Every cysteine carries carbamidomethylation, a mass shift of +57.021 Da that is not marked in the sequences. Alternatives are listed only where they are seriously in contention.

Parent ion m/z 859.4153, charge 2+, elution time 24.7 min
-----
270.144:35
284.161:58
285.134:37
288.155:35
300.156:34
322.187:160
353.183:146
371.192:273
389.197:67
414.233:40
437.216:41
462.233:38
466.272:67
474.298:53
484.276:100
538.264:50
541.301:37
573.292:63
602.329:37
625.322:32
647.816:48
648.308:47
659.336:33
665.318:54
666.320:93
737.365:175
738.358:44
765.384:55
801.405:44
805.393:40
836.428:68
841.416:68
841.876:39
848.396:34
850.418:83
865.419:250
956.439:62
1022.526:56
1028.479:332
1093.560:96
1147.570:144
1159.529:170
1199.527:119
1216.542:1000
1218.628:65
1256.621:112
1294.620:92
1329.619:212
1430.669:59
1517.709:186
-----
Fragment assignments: y2 +FR at 322.19, y3 +D at 437.22, y4 +T at 538.26, y5 +Q at 666.32, y6 +A at 737.37, y7 +Q at 865.42, y8 +Y at 1028.48, y9 +M at 1159.53, y10 +G at 1216.54, y11 +I at 1329.62, y11++ at 665.32, y12 +T at 1430.67, y13 +S at 1517.71, b3 +TVS at 288.16, b4 +T at 389.20, y5-H2O at 648.31, y7-NH3 at 848.40, y10-NH3 at 1199.53, b3-H2O at 270.14, b4-H2O at 371.19, b5-H2O at 484.28, b6-H2O at 541.30, precursor-H2O++ at 850.42
Candidates, best first:
1. TVSTIGMYQAQTDFR (confident)
Mods: none
Calculated monoisotopic mass: 1716.8141 Da
Error: +1.1 ppm
Bond coverage: 12 of 14
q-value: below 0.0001
Order not fixed by the main ion series: T1-V2, F14-R15

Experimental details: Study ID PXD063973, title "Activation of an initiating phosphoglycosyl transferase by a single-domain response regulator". Species sampled: Myxococcus xanthus DK 1622. Sample conditions: strain: DK1622 background; material: cells. The peptides come from proteins digested with trypsin. Instrument used: Orbitrap Exploris 480. Fragmentation used: HCD.